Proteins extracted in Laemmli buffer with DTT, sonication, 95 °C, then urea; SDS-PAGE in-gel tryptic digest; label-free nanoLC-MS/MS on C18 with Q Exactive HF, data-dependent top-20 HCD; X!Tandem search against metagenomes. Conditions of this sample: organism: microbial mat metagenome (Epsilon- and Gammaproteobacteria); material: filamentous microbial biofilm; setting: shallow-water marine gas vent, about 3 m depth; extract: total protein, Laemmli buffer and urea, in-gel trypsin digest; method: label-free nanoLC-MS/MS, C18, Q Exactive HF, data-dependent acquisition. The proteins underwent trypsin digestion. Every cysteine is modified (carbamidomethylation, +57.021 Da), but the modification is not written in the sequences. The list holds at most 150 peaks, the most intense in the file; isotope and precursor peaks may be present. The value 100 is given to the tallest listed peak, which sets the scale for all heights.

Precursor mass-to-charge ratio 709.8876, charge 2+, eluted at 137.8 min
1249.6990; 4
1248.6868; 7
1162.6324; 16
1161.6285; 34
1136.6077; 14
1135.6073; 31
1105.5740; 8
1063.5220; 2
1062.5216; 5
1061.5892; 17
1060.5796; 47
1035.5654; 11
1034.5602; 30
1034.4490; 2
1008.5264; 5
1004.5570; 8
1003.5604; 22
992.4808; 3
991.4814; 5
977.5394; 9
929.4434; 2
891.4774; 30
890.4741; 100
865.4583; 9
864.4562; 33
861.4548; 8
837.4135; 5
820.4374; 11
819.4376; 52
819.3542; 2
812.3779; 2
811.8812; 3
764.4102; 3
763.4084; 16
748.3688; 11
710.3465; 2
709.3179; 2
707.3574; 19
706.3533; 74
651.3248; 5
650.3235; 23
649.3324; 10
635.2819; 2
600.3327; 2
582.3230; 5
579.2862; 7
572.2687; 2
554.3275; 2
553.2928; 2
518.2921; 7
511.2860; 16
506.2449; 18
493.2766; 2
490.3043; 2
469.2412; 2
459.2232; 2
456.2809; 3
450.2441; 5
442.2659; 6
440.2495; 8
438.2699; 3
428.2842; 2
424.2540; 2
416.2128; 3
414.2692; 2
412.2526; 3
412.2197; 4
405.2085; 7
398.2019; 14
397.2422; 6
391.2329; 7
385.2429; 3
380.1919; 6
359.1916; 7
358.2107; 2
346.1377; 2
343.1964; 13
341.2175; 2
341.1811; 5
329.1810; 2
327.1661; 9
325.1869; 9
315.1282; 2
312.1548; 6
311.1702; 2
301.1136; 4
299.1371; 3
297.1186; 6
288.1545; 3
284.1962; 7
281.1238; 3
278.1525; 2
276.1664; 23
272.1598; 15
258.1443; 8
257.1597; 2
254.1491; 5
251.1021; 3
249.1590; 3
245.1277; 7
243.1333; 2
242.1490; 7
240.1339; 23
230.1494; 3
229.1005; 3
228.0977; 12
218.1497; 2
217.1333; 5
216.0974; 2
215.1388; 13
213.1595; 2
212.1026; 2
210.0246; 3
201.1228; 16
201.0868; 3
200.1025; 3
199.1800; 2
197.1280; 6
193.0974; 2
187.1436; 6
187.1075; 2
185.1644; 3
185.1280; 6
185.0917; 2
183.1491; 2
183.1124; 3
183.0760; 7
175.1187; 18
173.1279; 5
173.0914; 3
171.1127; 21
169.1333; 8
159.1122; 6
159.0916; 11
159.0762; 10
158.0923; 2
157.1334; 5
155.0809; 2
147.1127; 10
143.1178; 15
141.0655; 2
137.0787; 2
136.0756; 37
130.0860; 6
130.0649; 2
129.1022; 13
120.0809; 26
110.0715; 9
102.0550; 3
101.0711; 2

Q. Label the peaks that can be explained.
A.
175.1187 → y1
276.1664 → y2
405.2085 → y3
518.2921 → y4
649.3324 → y5
706.3533 → y6
819.4376 → y7
890.4741 → y8
1003.5604 → y9
1060.5796 → y10
1161.6285 → y11
159.0762 → b2
258.1443 → b3
359.1916 → b4
416.2128 → b5
600.3327 → b7
158.0923 → y1-NH3
493.2766 → y9-H2O^2
141.0655 → b2-H2O
240.1339 → b3-H2O
341.1811 → b4-H2O
398.2019 → b5-H2O
511.2860 → b6-H2O
582.3230 → b7-H2O
230.1494 → a3
157.1334 → internal IA-CO
159.1122 → internal SV-CO
173.1279 → internal VT-CO
183.1124 → internal VT-H2O
185.1280 → internal IA
187.1075 → internal SV
201.1228 → internal VT
215.1388 → internal IE-CO
242.1490 → internal GIA
243.1333 → internal IE
254.1491 → internal TGI-H2O
272.1598 → internal TGI
288.1545 → internal SVT
343.1964 → internal TGIA
102.0550 → immonium E
707.3574 → y6 isotope
820.4374 → y7 isotope
891.4774 → y8 isotope
1004.5570 → y9 isotope
1061.5892 → y10 isotope
1162.6324 → y11 isotope

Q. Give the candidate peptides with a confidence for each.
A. ASVTGIALGMIETR (confidence 0.99)
Probable second peptide in the scan: VALTGLTLAEQFR (2+, m/z 709.90): b2 171.1127, b3 284.1962, b4 385.2429, b5 442.2659, y3 450.2441, y4 579.2862, y5 650.3235, y6 763.4084, y7 864.4562, y8 977.5394, y9 1034.5602, y10 1135.6073, y11 1248.6868